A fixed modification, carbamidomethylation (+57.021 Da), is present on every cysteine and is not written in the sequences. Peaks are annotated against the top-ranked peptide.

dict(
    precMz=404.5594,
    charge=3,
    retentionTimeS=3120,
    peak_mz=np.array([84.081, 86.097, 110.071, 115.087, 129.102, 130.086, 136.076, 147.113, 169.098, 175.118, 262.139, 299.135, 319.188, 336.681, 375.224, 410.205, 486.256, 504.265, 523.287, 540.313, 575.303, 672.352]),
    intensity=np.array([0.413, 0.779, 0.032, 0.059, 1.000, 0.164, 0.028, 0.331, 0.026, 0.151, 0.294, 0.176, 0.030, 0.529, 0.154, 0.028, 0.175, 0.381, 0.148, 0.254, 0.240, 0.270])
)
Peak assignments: immonium K-NH3 = 84.08, immonium L/I = 86.10, y1-H2O = 129.10, y1-NH3 = 130.09, y1 = 147.11, PA internal = 169.10, y2 = 262.14, PSN internal = 299.14, b6^2+ = 319.19, y6^2+ = 336.68, y3 = 375.22, y4-H2O = 486.26, y4 = 504.27, b5-NH3 = 523.29, b5 = 540.31, y5 = 575.30, y6 = 672.35
Interpretation: LKPSNPAELDK
ID confidence: 99%
Modified residues: none
Monoisotopic mass: 1210.6558 Da
Error: +0.5 ppm
Bond coverage: 6 of 10
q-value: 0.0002
From protein: Glycine cleavage system H protein 2 (gcvH2, Q88CI8)
Species: Pseudomonas putida
Observed mass: 1210.656 Da
Order not fixed by the main ion series: L1-N5

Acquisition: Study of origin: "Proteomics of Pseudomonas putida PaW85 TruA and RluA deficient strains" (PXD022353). Sample source (organism): Pseudomonas putida KT2440. Recorded for this sample: strain: PaW85 (KT2440 isogenic); material: whole cells; genotype: rluA deletion; medium: M9 glucose + casamino acids; time: mid-log phase. enzyme=trypsin. MS instrument: LTQ Orbitrap XL.